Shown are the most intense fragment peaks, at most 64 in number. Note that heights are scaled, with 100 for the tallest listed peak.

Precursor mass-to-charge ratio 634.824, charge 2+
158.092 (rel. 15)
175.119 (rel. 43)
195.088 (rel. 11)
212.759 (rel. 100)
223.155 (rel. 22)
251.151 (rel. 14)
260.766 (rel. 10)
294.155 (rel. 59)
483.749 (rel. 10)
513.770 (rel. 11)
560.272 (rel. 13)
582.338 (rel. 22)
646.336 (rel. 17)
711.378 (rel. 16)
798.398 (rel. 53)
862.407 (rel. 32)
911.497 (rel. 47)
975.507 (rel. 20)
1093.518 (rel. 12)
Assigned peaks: 175.119 y1 +R, 646.336 y5, 862.407 y7 +SE, 975.507 y8 +L, 294.155 b3 +VGH, 158.092 y1-17, 582.338 y5-64, 711.378 y6-64, 911.497 y8-64
Matches:
- VGHLSEPLM[Oxidation]NR, probability 0.90
Formula: C53H89N17O17S
Monoisotopic mass: 1267.6343 Da
Explained intensity: 51%
Bonds covered: 4 of 10
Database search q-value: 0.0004
Protein match: FAST kinase domain-containing protein 4 (TBRG4, Q969Z0)
Taxon: Homo sapiens

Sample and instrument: Derived from Homo sapiens. The sample: material: cells; extract: streptavidin pull-down of biotinylated proteins. Peptides were produced with trypsin as the protease. Which instrument? Q Exactive HF. Charge deconvolution was applied to those fragments whose charge was readable.